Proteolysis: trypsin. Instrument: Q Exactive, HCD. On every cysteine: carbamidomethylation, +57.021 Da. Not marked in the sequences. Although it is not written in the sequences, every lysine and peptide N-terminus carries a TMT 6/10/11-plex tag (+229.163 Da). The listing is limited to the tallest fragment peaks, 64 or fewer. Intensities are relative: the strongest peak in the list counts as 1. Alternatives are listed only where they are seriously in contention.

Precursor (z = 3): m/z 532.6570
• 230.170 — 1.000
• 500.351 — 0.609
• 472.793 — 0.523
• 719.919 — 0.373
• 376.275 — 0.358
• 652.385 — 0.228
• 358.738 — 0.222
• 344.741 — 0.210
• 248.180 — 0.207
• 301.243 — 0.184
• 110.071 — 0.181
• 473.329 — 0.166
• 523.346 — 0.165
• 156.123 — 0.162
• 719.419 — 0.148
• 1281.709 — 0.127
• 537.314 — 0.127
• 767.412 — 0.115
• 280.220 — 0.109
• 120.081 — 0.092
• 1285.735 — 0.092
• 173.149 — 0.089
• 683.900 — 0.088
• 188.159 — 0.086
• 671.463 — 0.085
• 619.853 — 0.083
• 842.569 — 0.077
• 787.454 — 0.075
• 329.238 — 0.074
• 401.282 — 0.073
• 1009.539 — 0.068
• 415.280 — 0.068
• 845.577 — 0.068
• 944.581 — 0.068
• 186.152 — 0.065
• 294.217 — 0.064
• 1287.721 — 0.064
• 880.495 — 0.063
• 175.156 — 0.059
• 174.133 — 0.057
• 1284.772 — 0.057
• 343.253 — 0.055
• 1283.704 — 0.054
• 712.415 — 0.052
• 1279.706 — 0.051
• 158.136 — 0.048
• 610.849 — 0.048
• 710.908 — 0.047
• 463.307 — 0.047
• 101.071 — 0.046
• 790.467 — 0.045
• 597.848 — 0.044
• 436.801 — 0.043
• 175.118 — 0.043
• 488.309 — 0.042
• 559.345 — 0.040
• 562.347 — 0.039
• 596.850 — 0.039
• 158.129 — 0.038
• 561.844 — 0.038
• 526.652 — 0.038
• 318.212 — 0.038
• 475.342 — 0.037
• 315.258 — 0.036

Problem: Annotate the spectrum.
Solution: 376.275 y1 +K; 523.346 y2 +F; 652.385 y3 +E; 767.412 y4 +D; 880.495 y5 +L; 1009.539 y6 +E; 294.217 b1²⁺ +K; 358.738 b2²⁺ +E; 415.280 b3²⁺ +L; 944.581 b4 +D; 472.793 b4²⁺; 537.314 b5²⁺ +E; 610.849 b6²⁺ +F; 526.652 p-H2O³⁺; 120.081 Imm-F; 230.170 cleaved tag

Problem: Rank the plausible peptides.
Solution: KELDEFK (99%)

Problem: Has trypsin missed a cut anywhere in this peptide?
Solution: Yes, 1; the enzyme did not cut after K1.

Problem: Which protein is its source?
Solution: Thyroid hormone receptor interactor 11 (Trip11, B2RY51), residues 935 to 941.

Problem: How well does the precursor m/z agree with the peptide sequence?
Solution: The computed m/z is 532.6586; the error is therefore -3.0 ppm.

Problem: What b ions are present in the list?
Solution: b1, b2, b3, b4, b5 and b6.